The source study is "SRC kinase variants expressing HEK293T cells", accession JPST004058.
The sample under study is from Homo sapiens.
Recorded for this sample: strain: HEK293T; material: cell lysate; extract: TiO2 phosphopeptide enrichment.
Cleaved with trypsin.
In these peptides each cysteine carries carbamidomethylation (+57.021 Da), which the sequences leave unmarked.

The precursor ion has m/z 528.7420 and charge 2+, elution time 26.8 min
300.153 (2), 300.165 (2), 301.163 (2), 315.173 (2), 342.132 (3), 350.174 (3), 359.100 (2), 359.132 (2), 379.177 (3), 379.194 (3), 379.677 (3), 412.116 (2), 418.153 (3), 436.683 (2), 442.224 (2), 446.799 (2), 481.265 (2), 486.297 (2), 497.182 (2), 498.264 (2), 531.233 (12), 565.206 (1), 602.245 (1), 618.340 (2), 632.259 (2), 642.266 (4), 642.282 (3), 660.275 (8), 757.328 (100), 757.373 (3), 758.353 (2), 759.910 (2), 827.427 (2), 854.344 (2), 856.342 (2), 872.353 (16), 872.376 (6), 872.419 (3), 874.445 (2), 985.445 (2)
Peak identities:
ion	m/z
y(2) +Y[Phospho]R	418.153
y(3) +I	531.233
y(4) +E	660.275
y(5) +P	757.328
y(6) +D	872.353
y(6)^2+	436.683
y(7) +L	985.445
b(3) +ALD	300.153
y(4)-H2O	642.266
y(6)-H2O	854.344
b(4)-H2O	379.194
DPE internal	342.132
Candidates, best first:
- ALDPEIY[Phospho]R | 99%
Error: +0.5 ppm
Cleavages seen: 6 of 7
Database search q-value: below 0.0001
From protein: UDP-N-acetylglucosamine transferase subunit ALG13 (ALG13, Q9NP73)
Location: 459-466
Protein's organism: Homo sapiens
Neutral mass: 1055.469 Da
Residues whose order the peaks leave open: Y7-R8